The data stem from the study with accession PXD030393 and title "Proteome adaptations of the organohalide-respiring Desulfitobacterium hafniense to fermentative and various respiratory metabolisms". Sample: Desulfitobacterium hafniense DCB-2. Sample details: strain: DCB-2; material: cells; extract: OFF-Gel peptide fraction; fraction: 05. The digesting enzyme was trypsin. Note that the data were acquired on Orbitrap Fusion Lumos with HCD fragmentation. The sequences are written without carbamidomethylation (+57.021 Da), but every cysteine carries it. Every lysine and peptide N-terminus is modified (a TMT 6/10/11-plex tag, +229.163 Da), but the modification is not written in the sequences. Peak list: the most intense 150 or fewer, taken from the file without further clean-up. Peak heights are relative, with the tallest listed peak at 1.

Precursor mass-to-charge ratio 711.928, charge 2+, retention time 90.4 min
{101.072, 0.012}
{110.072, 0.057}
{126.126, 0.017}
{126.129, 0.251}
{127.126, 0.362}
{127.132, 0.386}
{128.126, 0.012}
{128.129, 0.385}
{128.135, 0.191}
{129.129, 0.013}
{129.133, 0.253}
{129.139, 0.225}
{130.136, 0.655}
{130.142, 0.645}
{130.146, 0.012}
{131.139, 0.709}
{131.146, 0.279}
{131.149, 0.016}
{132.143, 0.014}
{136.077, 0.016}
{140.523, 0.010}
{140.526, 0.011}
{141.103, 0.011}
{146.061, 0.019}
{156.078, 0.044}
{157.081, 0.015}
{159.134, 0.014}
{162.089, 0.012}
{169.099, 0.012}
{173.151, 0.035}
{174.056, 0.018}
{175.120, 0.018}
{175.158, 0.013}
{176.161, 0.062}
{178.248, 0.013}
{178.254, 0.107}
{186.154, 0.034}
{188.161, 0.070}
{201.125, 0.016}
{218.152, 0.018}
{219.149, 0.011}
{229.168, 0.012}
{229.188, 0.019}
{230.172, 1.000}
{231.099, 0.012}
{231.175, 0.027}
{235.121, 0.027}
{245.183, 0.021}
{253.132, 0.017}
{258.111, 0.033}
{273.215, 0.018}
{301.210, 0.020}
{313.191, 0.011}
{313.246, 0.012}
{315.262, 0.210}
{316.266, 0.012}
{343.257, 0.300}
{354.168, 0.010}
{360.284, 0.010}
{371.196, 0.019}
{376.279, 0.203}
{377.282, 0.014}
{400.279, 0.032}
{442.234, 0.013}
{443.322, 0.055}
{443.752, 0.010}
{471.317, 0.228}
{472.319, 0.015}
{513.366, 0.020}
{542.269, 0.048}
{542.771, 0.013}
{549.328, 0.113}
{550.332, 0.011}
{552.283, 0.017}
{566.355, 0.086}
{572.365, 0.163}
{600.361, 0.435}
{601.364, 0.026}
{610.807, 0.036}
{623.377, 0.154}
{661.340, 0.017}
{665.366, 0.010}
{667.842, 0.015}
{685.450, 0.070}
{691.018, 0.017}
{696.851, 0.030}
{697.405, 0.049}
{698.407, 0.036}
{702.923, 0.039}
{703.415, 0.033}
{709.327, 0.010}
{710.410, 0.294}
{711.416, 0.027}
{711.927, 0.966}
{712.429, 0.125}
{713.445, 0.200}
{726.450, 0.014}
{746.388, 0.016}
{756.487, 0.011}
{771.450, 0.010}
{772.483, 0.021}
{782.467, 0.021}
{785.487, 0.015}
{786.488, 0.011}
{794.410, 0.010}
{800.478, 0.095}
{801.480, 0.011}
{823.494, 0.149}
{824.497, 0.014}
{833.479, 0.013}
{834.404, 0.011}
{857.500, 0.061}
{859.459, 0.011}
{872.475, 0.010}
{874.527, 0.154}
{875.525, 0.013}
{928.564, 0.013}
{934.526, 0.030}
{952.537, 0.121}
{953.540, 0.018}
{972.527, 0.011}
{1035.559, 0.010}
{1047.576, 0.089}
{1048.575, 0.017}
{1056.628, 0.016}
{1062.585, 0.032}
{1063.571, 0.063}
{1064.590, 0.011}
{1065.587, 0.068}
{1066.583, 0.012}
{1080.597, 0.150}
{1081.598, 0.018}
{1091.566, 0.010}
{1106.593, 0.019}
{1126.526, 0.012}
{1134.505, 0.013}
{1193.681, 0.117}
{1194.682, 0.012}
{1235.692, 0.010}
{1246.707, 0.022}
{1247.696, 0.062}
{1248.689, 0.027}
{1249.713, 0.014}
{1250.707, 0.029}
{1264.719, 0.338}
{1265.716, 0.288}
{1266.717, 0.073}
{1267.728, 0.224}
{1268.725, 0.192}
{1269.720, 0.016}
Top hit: LQEISGW(kyn)K [90%]
PTMs: oxidation to kynurenine on W7
Molecular formula: C59[13C]8H109N13[15N]2O18
Calculated mass: 1421.8284 Da
Explained intensity: 72%
Bond coverage: 6 of 7
Taxon: Desulfitobacterium hafniense
Order not fixed by the main ion series: I4-S5
Fragment ions: intact tag 230.172; prec++ 711.927; tag reporter 131.139; tag reporter 130.136; tag reporter 130.142; b3 600.361; tag reporter 127.132; tag reporter 128.129; tag reporter 127.126; b1 343.257; tag reporter 131.146; tag reporter 129.133; tag reporter 126.129; b2 471.317; tag reporter 129.139; a1 315.262; y1 376.279; tag reporter 128.135; a3 572.365; y3 623.377; y7 1080.597; y5 823.494; prec++ M+1 712.429; y6 952.537; y2-NH3 549.328; b5 800.478; b7 1047.576; y2 566.355; y7-NH3 1063.571; b6 857.500; a2 443.322; prec-H2O++ 702.923; prec-NH3++ 703.415; internal QE 258.111; y7-H2O 1062.585; y6-H2O 934.526; intact tag M+1 231.175; b3 M+1 601.364; b5-H2O 782.467; a5 772.483; internal QEI 371.196; y6 M+1 953.540; y7 M+1 1081.598; b7 M+1 1048.575; tag reporter 126.126; internal IS 201.125; tag reporter 131.149; b2 M+1 472.319; y5 M+1 824.497; tag reporter M+1 132.143; y1 M+1 377.282; tag reporter 129.129; a1 M+1 316.266; tag reporter 128.126; tag reporter 130.146; immonium Q 101.072; y2-NH3 M+1 550.332; b5 M+1 801.480